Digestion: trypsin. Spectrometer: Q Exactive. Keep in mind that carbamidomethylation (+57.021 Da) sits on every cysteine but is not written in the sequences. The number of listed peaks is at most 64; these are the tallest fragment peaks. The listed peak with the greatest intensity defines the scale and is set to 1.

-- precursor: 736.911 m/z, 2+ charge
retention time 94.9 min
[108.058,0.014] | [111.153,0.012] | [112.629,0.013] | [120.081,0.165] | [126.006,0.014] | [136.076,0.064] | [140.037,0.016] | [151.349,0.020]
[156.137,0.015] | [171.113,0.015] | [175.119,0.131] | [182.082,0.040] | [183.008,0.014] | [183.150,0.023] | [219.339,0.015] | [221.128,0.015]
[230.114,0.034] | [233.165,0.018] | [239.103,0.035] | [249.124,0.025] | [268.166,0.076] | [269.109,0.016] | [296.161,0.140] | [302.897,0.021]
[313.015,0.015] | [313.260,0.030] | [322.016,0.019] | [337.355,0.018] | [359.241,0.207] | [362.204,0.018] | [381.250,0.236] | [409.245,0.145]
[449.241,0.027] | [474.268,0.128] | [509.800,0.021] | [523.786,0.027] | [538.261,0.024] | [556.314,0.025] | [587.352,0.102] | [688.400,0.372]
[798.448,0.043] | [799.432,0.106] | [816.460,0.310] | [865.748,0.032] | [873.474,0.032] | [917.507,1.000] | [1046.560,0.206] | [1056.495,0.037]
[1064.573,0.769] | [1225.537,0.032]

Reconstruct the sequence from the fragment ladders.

In neutral form, the 2+ precursor at m/z 736.911 has a mass of 1471.807 Da.

y series, read from the C-terminus, starting from water plus a proton (19.018):
y1 175.119: +156.101 = R
y3 359.241: +184.122 = a gap that fits A + L/I (order open)
y4 474.268: +115.027 = D
y5 587.352: +113.084 = L/I
y6 688.400: +101.048 = T
y7 816.460: +128.060 = Q
y8 917.507: +101.047 = T
y9 1064.573: +147.066 = F
MH+ minus the last y ion: 408.24 = a gap, not read here

The b series goes from the N-terminus, and its starting value is a proton (1.007):
b ion 296.161: +295.154 = a gap, not read here
b ion 409.245: +113.084 = L/I
b ion 556.314: +147.069 = F

Reading, N- to C-terminus: [gap 295.154]LFTQTLD[gap 184.122]R (unresolved stretches are given as masses). I and L are not distinguished.

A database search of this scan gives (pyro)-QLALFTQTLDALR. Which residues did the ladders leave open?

295.154: (pyro)-QLA, 295.153 by calculation
184.122: AL, 184.121 by calculation
Total: 1471.803 Da calculated, 1471.807 Da from the precursor.

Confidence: 99%
Peaks accounted for: 917.507: y(8), 1064.573: y(9), 688.400: y(6), 816.460: y(7), 381.250: a(4), 359.241: y(3), 1046.560: y(9)-H2O, 120.081: imm. F, 409.245: b(4), 296.161: b(3), 175.119: y(1), 474.268: y(4), 799.432: y(7)-NH3, 587.352: y(5), 268.166: a(3), 798.448: y(7)-H2O, 230.114: internal TQ, 523.786: y(9)-H2O++, 249.124: internal FT, 556.314: b(5), 221.128: internal FT-CO